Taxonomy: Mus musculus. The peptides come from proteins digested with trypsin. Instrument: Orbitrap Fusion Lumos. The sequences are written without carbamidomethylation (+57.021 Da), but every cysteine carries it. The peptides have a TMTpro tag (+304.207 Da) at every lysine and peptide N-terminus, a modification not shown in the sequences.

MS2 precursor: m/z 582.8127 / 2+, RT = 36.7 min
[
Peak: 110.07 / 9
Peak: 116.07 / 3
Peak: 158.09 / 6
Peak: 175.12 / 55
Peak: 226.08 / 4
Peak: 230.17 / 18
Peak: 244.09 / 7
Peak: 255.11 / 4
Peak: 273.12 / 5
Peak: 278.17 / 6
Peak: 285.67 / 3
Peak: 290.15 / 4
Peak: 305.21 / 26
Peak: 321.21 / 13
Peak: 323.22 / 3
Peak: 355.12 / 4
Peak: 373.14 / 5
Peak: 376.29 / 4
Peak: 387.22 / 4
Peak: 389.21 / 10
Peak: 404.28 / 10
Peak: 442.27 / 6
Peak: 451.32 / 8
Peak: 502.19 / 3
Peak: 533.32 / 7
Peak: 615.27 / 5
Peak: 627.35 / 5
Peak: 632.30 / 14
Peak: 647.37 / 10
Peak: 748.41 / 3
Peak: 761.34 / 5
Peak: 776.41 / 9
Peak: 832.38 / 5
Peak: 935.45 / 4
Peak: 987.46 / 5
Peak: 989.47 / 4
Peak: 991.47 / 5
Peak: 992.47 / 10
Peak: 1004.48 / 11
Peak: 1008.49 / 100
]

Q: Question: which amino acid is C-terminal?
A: Arginine (R)

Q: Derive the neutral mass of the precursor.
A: Neutral mass = 2 × (m/z − 1.00728) = 1163.611 Da.

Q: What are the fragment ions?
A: 175.12 y_1; 290.15 y_2; 389.21 y_3; 632.30 y_5; 761.34 y_6; 404.28 b_1; 533.32 b_2; 647.37 b_3; 776.41 b_4; 158.09 y_1-NH3; 273.12 y_2-NH3; 615.27 y_5-NH3; 376.29 a_1; 748.41 a_4; 355.12 int(ENE-H2O); 373.14 int(ENE); 305.21 cleaved tag

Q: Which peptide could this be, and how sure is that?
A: {"VENEVDR": "99%"}

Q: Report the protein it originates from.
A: Tetraspanin-3 (Tspan3, Q9QY33), residues 111 to 117.

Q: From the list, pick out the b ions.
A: b1, b2, b3 and b4.

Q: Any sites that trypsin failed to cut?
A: None present.